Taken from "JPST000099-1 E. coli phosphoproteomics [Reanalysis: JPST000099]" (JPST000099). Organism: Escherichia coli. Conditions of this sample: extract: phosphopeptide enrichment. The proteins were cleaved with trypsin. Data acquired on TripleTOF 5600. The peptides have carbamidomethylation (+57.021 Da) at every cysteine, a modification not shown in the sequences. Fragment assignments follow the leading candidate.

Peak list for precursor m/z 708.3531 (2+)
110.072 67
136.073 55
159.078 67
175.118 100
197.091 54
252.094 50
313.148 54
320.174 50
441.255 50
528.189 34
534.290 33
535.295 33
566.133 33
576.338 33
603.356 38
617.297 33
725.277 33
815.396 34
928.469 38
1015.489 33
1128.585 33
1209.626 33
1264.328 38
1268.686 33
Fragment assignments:
- 175.118: y1
- 815.396: y6
- 928.469: y7
- 1015.489: y8
- 1128.585: y9
- 159.078: b2
- 528.189: int. HCTE
- 110.072: H immonium
Best match: TGELSIHCTELR (99%)
Precursor mass error: +3.0 ppm
Cleavages seen: 6 of 11
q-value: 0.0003
Measured neutral mass: 1414.692 Da
Stretches of unproven order: T1-G2, H7-L11